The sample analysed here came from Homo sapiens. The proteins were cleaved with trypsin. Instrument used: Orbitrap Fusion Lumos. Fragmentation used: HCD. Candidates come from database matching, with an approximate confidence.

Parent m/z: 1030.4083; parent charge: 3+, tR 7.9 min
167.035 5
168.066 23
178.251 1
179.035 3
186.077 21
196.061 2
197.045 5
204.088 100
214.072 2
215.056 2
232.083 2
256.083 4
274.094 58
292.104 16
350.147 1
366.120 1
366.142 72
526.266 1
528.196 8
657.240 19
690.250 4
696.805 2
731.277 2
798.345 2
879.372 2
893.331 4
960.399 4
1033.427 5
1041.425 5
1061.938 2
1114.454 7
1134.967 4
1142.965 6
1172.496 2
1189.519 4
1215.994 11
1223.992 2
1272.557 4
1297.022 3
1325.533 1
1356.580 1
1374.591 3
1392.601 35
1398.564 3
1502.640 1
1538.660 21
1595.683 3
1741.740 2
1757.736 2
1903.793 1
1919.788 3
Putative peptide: not identified
Observed mass: 3088.203 Da